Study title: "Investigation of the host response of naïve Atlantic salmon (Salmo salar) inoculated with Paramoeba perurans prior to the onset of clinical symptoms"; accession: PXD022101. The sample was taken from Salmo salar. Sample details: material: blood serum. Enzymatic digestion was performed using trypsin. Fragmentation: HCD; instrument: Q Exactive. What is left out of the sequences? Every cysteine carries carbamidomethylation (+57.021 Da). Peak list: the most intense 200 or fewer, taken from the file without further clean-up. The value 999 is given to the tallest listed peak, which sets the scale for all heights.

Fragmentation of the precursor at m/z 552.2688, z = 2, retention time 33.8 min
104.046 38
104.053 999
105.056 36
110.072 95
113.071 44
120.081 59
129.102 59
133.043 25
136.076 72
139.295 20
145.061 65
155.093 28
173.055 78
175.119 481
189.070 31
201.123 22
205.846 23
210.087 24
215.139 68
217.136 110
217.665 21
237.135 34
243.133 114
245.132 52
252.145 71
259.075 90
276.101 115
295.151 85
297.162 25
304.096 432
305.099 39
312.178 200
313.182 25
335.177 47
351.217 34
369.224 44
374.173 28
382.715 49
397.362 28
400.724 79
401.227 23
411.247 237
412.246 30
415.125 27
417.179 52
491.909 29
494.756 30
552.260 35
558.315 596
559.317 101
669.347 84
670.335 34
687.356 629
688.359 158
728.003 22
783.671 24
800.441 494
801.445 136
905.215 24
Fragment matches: 175.119 = y1 | 312.178 = y2 | 411.247 = y3 | 558.315 = y4 | 687.356 = y5 | 800.441 = y6 | 400.724 = y6 2+ | 494.756 = y8 2+ | 173.055 = b2 | 304.096 = b3 | 417.179 = b4 | 295.151 = y2-NH3 | 669.347 = y5-H2O | 670.335 = y5-NH3 | 335.177 = y5-H2O 2+ | 145.061 = a2 | 276.101 = a3 | 189.070 = internal GM | 215.139 = internal LE-CO | 217.136 = internal ML-CO | 237.135 = internal VH | 243.133 = internal LE | 245.132 = internal ML | 374.173 = internal MLE | 104.053 = immonium M | 110.072 = immonium H | 120.081 = immonium F | 105.056 = immonium M isotope | 305.099 = b3 isotope | 313.182 = y2 isotope | 401.227 = y6 2+ isotope | 559.317 = y4 isotope | 688.359 = y5 isotope | 801.445 = y6 isotope
Rank 1: DGMLEFVHR (prob. 0.99)
Modified residues: none | Matched intensity: 87% | Bond coverage: 8 of 8 | Protein match: N-acetylmuramoyl-L-alanine amidase (LOC106564993, A0A1S3L7S4) | Position in protein: 294-302 | Taxon: Salmo salar